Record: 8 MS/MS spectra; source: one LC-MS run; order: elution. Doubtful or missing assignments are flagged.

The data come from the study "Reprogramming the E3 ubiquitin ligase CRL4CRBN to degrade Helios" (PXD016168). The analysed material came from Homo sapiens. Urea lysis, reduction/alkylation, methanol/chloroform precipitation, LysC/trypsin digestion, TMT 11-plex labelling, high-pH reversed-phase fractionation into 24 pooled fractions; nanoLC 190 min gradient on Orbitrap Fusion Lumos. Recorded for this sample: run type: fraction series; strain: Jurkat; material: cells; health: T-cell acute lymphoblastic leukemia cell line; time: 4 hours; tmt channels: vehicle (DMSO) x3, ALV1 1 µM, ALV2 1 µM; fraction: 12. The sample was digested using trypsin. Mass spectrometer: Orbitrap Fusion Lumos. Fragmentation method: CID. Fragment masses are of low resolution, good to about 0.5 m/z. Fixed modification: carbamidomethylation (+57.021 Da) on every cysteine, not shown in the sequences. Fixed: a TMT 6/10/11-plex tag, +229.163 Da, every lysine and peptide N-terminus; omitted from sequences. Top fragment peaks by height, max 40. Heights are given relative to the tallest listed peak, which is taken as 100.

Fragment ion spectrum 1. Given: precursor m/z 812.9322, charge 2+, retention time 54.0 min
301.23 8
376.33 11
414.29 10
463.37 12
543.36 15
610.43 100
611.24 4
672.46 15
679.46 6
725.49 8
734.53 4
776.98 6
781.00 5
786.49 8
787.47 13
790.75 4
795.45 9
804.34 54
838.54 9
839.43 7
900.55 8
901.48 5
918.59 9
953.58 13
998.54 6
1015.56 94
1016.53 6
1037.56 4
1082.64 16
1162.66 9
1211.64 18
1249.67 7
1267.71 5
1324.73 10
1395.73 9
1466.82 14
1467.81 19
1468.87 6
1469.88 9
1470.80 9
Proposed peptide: AIEENNN(deam)FSK (prob. 0.90) / ALEENNN(deam)FSK (prob. 0.05)
Intensity explained: 75%
Peak identities for the first candidate: 610.43 y3 | 1015.56 b7 | 804.34 parent-H2O^2+ | 1211.64 y8 | 1082.64 y7 | 543.36 b3 | 672.46 b4 | 953.58 y6 | 463.37 y2 | 376.33 y1 | 1324.73 y9 | 414.29 b2 | 1162.66 b8 | 900.55 b6 | 301.23 b1 | 725.49 y4 | 786.49 b5 | 1249.67 b9 | 998.54 b7-NH3 | 1016.53 b7 M+1 | 901.48 b6 M+1 | 611.24 y3 M+1

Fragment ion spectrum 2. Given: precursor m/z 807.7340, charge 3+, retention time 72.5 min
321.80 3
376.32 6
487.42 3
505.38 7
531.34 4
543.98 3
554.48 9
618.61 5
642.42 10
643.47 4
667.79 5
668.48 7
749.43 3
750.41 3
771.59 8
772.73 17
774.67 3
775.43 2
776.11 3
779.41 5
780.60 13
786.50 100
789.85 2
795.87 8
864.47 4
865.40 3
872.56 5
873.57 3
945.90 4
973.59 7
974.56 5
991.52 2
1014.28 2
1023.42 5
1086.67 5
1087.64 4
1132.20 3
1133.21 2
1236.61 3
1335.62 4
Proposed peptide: WDM(ox)ADNEQVLTTEHEK at M+1 (prob. 0.55) / WDM(ox)ADN(deam)EQVLTTEHEK (prob. 0.30) / WDM(ox)ADNEQ(deam)VLTTEHEK (prob. 0.15)
Peak identities for the first candidate: 642.42 y3 | 554.48 b7^2+ | 771.59 y4 | 505.38 y2 | 973.59 y6 | 376.32 y1 | 667.79 b9^2+ | 872.56 y5 | 1086.67 y7 | 974.56 y6 M+1 | 531.34 b2 | 864.47 b5 | 1087.64 y7 M+1 | 643.47 y3 M+1 | 543.98 y7^2+ | 873.57 y5 M+1 | 865.40 b5 M+1 | 749.43 b4 | 321.80 y3^2+

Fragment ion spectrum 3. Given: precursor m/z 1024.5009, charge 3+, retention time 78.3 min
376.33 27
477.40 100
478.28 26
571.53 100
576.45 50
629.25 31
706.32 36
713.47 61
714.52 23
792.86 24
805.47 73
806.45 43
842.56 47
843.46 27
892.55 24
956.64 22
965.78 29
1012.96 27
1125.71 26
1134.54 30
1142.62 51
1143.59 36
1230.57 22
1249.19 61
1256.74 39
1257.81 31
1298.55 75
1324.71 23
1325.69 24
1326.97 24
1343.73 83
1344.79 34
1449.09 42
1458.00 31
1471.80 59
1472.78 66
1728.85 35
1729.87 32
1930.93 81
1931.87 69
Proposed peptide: TCSQVSSYSLEQESN(deam)GEIEHVTK (prob. 0.80)
Peak identities: 477.40 y2 | 1343.73 y10 | 1930.93 b15 | 1298.55 b21^2+ | 805.47 b5 | 1931.87 b15 M+1 | 1472.78 y11 | 713.47 y4 | 1471.80 b11 | 1142.62 b8 | 576.45 y3 | 842.56 y5 | 806.45 b5 M+1 | 1256.74 y9 | 706.32 b4 | 1143.59 b8 M+1 | 1728.85 b13 | 1344.79 y10 M+1 | 1257.81 y9 M+1 | 1134.54 y18^2+ | 965.78 y15^2+ | 376.33 y1 | 843.46 y5 M+1 | 478.28 y2 M+1 | 892.55 b6 | 1325.69 b10-NH3 or y10-H2O | 1324.71 b10-H2O | 714.52 y4 M+1 | 956.64 y15-H2O^2+

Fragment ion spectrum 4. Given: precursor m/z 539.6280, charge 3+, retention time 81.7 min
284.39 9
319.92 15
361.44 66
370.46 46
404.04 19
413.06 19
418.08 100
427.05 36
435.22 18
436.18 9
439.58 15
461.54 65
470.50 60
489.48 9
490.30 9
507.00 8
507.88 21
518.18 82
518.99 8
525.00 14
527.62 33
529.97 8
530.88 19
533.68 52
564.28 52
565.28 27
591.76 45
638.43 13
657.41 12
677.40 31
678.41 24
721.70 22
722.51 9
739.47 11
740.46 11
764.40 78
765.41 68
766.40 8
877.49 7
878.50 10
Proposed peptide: HSLATISLEMER at M+1 (prob. 0.99)
Intensity explained: 49%
Peak identities: 764.40 y6 | 461.54 b7-H2O^2+ | 470.50 b7^2+ | 533.68 parent-H2O^3+ | 564.28 y4 | 370.46 b5^2+ | 591.76 b9^2+ | 427.05 b6^2+ | 677.40 y5 | 721.70 b11^2+ | 435.22 y3 | 319.92 b4^2+ | 439.58 y7^2+ | 638.43 b4 | 739.47 b5 | 284.39 b3^2+ | 877.49 y7

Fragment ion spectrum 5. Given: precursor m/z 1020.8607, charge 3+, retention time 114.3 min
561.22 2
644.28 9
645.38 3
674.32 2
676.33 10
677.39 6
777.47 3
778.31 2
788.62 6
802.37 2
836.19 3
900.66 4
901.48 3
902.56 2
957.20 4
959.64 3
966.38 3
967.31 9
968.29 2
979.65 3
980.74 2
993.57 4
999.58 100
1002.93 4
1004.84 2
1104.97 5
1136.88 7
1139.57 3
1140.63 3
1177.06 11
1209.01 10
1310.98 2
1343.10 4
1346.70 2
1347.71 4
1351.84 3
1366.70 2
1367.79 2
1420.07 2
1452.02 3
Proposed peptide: EIGDGEEGSGQRPEEIPM(ox)DLTVVK at M+1 (prob. 0.55) / EIGDGEEGSGQ(deam)RPEEIPM(ox)DLTVVK (prob. 0.05)
Peak identities for the first candidate: 999.58 b8-NH3 | 1209.01 y20^2+ | 676.33 y16-H2O^3+ | 644.28 b4 | 1136.88 b19^2+ | 788.62 y5 | 957.20 b16^2+ | 900.66 b15^2+ | 645.38 b4 M+1 | 959.64 b7 | 836.19 b14^2+

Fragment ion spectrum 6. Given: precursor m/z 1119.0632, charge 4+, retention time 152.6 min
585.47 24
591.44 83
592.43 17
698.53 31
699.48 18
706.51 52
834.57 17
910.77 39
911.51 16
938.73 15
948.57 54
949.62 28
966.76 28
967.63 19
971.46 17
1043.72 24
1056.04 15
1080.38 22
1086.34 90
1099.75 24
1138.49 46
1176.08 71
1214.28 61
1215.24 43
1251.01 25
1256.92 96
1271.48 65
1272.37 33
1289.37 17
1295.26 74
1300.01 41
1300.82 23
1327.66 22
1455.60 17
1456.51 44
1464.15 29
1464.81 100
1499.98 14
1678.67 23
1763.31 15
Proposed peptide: ILEIPGPGDNQHFGDLHQTELGPSGAGCQVGINQN(deam)GTGK at M+1 (prob. 0.85)
Intensity explained: 46%
Peak identities: 1086.34 b29^3+ | 591.44 y4 | 1271.48 b21^2+ | 948.57 y7 | 706.51 y5 | 1138.49 y21^2+ | 1300.01 b22^2+ | 910.77 b15^2+ | 698.53 b4 | 966.76 y18^2+ | 585.47 b3 | 1099.75 b18^2+ | 1327.66 y24^2+ or y11-H2O | 699.48 b4 M+1 | 592.43 y4 M+1 | 1455.60 b26^2+ | 834.57 y6 or b6-H2O | 1763.31 b32^2+

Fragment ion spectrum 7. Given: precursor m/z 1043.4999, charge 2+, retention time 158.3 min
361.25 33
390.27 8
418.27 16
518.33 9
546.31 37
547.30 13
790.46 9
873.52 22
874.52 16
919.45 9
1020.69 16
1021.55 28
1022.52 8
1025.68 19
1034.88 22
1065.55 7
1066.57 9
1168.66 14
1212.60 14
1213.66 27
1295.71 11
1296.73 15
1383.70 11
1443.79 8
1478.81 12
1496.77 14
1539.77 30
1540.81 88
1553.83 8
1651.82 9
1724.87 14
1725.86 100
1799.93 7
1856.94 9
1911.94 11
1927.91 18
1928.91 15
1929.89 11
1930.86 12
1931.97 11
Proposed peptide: GMQPTEFFQ(deam)SLGGDGER (prob. 0.80) / GMQ(deam)PTEFFQSLGGDGER (prob. 0.10)
Peak identities for the first candidate: 1725.86 b14 | 1540.81 y14 | 546.31 b3 | 361.25 y3 | 1213.66 y11 | 1034.88 parent-H2O^2+ | 873.52 b6 | 418.27 b2 | 874.52 b6 M+1 | 1020.69 b7 | 1296.73 b9 | 1496.77 b11 | 547.30 b3 M+1 | 1478.81 b11-H2O | 1911.94 b16 | 1383.70 b10 | 518.33 a3 | 790.46 y8 | 1651.82 y15-NH3 | 1066.57 y10 | 919.45 y9 | 1443.79 y13 | 1553.83 b12 | 390.27 a2 | 1799.93 y16

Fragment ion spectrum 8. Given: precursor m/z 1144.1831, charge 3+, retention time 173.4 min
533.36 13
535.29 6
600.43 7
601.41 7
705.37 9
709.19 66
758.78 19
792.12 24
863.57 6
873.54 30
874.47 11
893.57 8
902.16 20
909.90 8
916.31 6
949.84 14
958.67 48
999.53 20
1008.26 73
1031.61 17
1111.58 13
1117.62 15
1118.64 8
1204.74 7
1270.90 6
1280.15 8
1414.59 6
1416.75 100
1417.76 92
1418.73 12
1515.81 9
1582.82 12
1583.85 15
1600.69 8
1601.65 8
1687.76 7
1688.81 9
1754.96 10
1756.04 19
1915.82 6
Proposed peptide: not identified